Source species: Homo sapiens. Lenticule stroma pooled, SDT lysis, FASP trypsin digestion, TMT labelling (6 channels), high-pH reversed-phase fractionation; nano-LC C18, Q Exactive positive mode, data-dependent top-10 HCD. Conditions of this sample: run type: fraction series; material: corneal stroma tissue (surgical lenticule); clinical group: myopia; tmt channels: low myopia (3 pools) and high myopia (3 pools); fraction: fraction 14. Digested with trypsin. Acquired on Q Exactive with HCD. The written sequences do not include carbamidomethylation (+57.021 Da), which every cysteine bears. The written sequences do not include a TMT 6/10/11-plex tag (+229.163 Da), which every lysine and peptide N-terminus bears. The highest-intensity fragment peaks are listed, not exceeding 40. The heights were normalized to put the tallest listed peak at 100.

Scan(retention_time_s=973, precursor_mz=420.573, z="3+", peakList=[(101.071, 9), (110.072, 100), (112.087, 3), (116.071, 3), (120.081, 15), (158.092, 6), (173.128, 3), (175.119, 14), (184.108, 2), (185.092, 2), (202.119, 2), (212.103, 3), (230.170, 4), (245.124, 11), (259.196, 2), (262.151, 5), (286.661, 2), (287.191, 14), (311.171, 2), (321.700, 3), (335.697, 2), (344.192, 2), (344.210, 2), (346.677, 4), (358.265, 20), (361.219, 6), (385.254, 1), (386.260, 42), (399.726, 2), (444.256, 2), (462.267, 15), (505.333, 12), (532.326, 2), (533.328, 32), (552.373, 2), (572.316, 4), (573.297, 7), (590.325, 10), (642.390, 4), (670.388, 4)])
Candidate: GVFHQTVSR
Estimated probability: 99%
Also possible: none
Theoretical neutral mass: 1258.6985 Da | Share of listed intensity explained: 92% | Bond coverage: 8 of 8 | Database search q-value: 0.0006 | Neutral mass: 1258.697 Da
Marked peaks:
immonium Q: 101.071
immonium H: 110.072
immonium R-NH3: 112.087
immonium F: 120.081
y1-NH3+: 158.092
y1+: 175.119
intact tag: 230.170
y2-NH3+: 245.124
a1+: 259.196
y2+: 262.151
y5-H2O++: 286.661
b1+: 287.191
b4++: 335.697
y3-NH3+: 344.192
a2+: 358.265
y3+: 361.219
b2+: 386.260
b5++: 399.726
y4-H2O+: 444.256
y4+: 462.267
a3+: 505.333
b3+: 533.328
y5-H2O+: 572.316
y5-NH3+: 573.297
y5+: 590.325
a4+: 642.390
b4+: 670.388